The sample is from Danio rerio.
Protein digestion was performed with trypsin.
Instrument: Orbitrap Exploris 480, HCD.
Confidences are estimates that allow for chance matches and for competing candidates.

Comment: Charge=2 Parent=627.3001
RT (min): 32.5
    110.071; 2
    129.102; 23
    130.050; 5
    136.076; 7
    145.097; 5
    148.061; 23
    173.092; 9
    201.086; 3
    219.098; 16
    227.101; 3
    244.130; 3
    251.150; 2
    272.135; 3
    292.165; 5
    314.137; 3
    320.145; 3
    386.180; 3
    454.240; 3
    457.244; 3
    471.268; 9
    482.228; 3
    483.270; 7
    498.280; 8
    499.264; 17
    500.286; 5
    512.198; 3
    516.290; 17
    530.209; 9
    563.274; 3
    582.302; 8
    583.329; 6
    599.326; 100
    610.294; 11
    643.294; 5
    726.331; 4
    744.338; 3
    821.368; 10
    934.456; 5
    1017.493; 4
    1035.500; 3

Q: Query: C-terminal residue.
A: Glutamate, symbol E.

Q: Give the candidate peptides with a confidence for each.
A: YKPESSEITAE
Certainty: 99%
Competing matches: n/a

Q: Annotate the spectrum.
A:
m/z 148.06: y1
m/z 219.10: y2
m/z 320.15: y3
m/z 292.17: b2
m/z 821.37: b7
m/z 934.46: b8
m/z 1035.50: b9
m/z 130.05: y1-H2O
m/z 201.09: y2-H2O
m/z 1017.49: b9-H2O
m/z 314.14: int(PES)
m/z 530.21: int(PESSE)
m/z 643.29: int(PESSEI)
m/z 136.08: imm(Y)